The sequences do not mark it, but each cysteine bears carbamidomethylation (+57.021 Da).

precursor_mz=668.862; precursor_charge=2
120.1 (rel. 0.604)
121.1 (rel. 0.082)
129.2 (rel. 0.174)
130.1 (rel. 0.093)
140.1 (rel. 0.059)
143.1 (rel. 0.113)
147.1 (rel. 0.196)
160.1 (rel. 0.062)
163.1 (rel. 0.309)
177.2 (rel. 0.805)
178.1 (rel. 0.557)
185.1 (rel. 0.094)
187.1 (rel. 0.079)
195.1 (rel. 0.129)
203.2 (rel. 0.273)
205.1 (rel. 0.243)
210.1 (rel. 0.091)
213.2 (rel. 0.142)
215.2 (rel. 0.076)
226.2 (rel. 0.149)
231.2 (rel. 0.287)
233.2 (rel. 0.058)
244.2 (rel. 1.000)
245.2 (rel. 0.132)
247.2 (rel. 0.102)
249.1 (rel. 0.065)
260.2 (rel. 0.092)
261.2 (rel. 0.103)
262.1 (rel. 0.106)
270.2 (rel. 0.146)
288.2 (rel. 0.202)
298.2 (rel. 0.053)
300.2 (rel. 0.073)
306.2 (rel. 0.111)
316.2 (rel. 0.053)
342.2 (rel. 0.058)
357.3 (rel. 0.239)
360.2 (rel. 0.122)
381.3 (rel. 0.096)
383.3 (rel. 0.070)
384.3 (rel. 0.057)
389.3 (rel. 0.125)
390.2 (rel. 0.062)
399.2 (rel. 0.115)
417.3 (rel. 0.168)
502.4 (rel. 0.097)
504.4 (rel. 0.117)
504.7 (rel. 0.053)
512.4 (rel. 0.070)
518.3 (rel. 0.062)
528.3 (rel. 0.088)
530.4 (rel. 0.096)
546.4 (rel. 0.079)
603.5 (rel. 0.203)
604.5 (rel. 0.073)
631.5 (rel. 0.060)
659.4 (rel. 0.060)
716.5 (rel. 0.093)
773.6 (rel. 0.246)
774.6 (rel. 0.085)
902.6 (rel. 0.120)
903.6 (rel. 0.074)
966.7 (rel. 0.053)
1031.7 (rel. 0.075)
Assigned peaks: 147.1 [y1]; 244.2 [y2]; 357.3 [y3]; 504.4 [y4]; 603.5 [y5]; 716.5 [y6]; 773.6 [y7]; 902.6 [y8]; 1031.7 [y9]; 205.1 [b2]; 306.2 [b3]; 129.2 [y1-H2O]; 226.2 [y2-H2O]; 631.5 [y11-H2O^2+]; 187.1 [b2-H2O]; 288.2 [b3-H2O]; 417.3 [b4-H2O]; 546.4 [b5-H2O]; 177.2 [a2]; 120.1 [immonium F]; 604.5 [y5 M+1]; 774.6 [y7 M+1]; 903.6 [y8 M+1]
Ranking: {"GFTEEGIVFLPK": "almost certain"}
Elemental formula: C64H97N13O18 | Calculated mass: 1335.7075 Da | Matched intensity: 53% | Neutral mass: 1335.709 Da | Termini: one end was not made by the enzyme

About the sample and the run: The proteins had been digested by trypsin. The technique used to fragment the peptides was HCD. Fragment m/z values are accurate only to about 0.5.